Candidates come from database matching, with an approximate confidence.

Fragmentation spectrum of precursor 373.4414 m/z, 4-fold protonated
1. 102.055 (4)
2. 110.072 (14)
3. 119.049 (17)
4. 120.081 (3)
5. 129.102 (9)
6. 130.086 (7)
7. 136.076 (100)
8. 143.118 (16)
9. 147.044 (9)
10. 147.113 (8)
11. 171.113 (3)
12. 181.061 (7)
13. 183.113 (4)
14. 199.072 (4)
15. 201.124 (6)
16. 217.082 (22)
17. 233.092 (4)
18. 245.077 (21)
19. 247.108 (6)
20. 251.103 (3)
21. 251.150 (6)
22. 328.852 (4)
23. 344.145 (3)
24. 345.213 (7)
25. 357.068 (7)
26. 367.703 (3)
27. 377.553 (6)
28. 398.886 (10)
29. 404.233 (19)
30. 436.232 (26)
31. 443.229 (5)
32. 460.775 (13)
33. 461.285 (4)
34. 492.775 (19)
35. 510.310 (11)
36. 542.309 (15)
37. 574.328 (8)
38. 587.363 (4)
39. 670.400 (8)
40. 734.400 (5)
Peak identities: y1 +K 147.113, y5 587.363, y6 +M[Oxidation] 734.400, y6++ 367.703, y7++ +H 436.232, y8++ +L 492.775, y8+++ 328.852, y9++ +V 542.309, y11+++ +DE 443.229, y1-H2O 129.102, y1-NH3 130.086, y2-NH3 201.124, y6-CH4SO 670.400, y7-CH4SO++ 404.233, y8-CH4SO++ 460.775, y9-CH4SO++ 510.310, a2 251.103, internal DE-CO 217.082, internal DE 245.077, internal LH 251.150, internal DEV 344.145, imm(E) 102.055, imm(H) 110.072, imm(Y) 136.076
Peptide: YDEVLHM[Oxidation]VRNAK
Estimated confidence: 99%
Modifications: oxidation on M7
Monoisotopic mass: 1489.7347 Da
Precursor mass error: +1.2 ppm
Intensity explained: 75%
Protein match: Coatomer subunit alpha (COPA, P53621)
Location: 608-619
Species: Homo sapiens
Order taken from the database: D2-E3, V8-A11

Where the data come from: Organism: Homo sapiens. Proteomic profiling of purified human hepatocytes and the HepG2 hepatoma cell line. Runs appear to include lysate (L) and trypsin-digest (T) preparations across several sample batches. Recorded for this sample: method: Q Exactive, LC-MS/MS. Proteins were proteolysed with trypsin. Fragmentation by HCD.